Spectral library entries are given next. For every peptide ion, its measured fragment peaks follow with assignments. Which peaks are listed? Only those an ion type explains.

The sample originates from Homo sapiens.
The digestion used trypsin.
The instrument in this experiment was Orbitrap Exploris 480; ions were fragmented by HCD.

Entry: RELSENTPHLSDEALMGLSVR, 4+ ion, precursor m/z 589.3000
• [143.118:0.096] (internal-GL-CO)
• [158.092:0.158] (y1-NH3)
• [159.112:0.042] (internal-SV-CO)
• [171.112:0.063] (internal-GL)
• [173.127:0.051] (internal-LS-CO)
• [175.119:0.264] (y1)
• [187.108:0.076] (internal-SV)
• [201.123:0.105] (internal-LS)
• [240.134:0.033] (internal-GLS-H2O)
• [258.143:0.059] (internal-GLS)
• [274.185:0.048] (y2)
• [331.684:0.039] (y6++)
• [361.219:0.191] (y3)
• [474.302:0.133] (y4)
• [531.324:1.000] (y5)
• [532.760:0.432] (b9++)
• [615.304:0.041] (b5)
• [632.816:0.106] (b11++)
• [644.357:0.058] (y6-H2O)
• [662.365:0.627] (y6)
• [681.823:0.063] (b12-NH3++)
• [690.329:0.442] (b12++)
• [705.370:0.063] (y13-H2O++)
• [729.357:0.041] (b6)
• [745.841:0.046] (b13-H2O++)
• [746.349:0.071] (b13-H2O++ 13C)
• [754.853:0.773] (b13++)
• [775.456:0.068] (y7)
• [781.363:0.082] (b14-H2O++)
• [790.370:0.733] (b14++)
• [812.391:0.034] (b7-H2O)
• [830.400:0.224] (b7)
• [846.909:0.101] (b15++)
• [1064.510:0.088] (b9)
ID confidence: confident

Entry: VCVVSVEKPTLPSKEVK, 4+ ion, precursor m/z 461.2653
• [129.102:1.000] (y1-H2O)
• [130.086:0.083] (y1-NH3)
• [147.113:0.159] (y1)
• [175.090:0.707] (a2)
• [203.085:0.344] (b2)
• [246.183:0.065] (y2)
• [302.152:0.044] (b3)
• [313.187:0.077] (internal-PSK)
• [316.151:0.063] (internal-SVE)
• [344.205:0.125] (y6++)
• [357.215:0.062] (y3-H2O)
• [375.229:0.046] (y3)
• [415.217:0.057] (internal-VSVE)
• [442.231:0.079] (internal-PSKE)
• [444.245:0.077] (internal-SVEK)
• [499.800:0.081] (y9++)
• [563.845:0.110] (y10++)
• [569.319:0.046] (b6-H2O)
• [590.350:0.064] (y5)
• [677.901:0.049] (y12++)
• [687.403:0.340] (y6)
• [721.416:0.271] (y13++)
• [770.954:0.121] (y14++)
• [771.457:0.152] (y14++ 13C)
• [901.530:0.043] (y8)
• [923.504:0.078] (b9-H2O)
• [980.584:0.059] (y9-H2O)
• [998.588:0.581] (y9)
• [1126.688:0.047] (y10)
ID confidence: confident

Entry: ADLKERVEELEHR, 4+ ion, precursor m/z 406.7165
• [156.593:0.161] (y2++)
• [158.093:0.061] (y1-NH3)
• [159.077:0.225] (a2)
• [175.119:0.679] (y1)
• [187.071:0.198] (b2)
• [212.108:0.084] (y3-H2O++)
• [221.111:0.042] (y3++)
• [242.186:0.053] (internal-LK)
• [277.656:0.070] (y4++)
• [294.168:0.040] (y2-H2O)
• [295.153:0.061] (y2-NH3)
• [312.178:0.798] (y2)
• [333.173:0.060] (y5-H2O++)
• [360.201:0.153] (y11++++)
• [360.453:0.071] (y11++++ 13C)
• [388.958:0.071] (y12++++)
• [399.539:0.074] (y9+++)
• [423.211:0.110] (y3-H2O)
• [441.220:0.380] (y3)
• [442.234:0.297] (y10+++)
• [479.932:0.203] (y11+++)
• [486.256:0.041] (internal-DLKE)
• [514.263:0.065] (internal-ERVE)
• [518.275:0.180] (y12+++)
• [534.279:0.109] (y8++)
• [535.777:0.134] (b9++)
• [554.305:0.227] (y4)
• [589.799:0.195] (y9-H2O++)
• [598.804:0.774] (y9++)
• [653.846:0.112] (y10-H2O++)
• [654.343:0.183] (y10-NH3++)
• [662.851:1.000] (y10++)
• [665.334:0.045] (y5-H2O)
• [683.345:0.124] (y5)
• [911.460:0.039] (y7)
ID confidence: confident